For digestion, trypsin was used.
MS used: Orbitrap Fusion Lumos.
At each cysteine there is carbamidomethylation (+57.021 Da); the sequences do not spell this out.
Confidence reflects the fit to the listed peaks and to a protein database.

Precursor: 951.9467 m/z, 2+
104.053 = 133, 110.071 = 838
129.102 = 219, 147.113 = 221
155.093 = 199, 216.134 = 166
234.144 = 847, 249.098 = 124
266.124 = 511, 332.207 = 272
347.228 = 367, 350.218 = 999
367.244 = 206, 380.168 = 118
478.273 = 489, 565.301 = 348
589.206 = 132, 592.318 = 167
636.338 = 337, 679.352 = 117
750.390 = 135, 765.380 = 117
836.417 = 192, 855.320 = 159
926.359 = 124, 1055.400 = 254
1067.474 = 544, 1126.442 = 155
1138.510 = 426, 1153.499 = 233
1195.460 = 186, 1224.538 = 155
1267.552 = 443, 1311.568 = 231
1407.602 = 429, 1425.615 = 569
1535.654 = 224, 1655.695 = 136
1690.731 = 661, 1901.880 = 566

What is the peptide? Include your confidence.
LVHQNSASDDAEASMISK (confident)

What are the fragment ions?
  104.053 Imm-M
  110.071 Imm-H
  129.102 y1-H2O
  147.113 y1
  216.134 y2-H2O
  234.144 y2
  266.124 internal-HQ
  332.207 b3-H2O
  347.228 y3
  350.218 b3
  380.168 internal-HQN
  478.273 b4
  565.301 y5
  592.318 b5
  636.338 y6
  679.352 b6
  750.390 b7
  765.380 y7
  836.417 y8
  1067.474 b10
  1138.510 b11
  1153.499 y11
  1224.538 y12
  1267.552 b12
  1311.568 y13
  1407.602 b14-H2O
  1425.615 b14
  1535.654 y15-H2O
  1690.731 y16

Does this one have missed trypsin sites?
It has none.

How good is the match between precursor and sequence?
The error is 0.0 ppm relative to the theoretical m/z of 951.9467.

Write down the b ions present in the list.
b3, b4, b5, b6, b7, b10, b11, b12 and b14.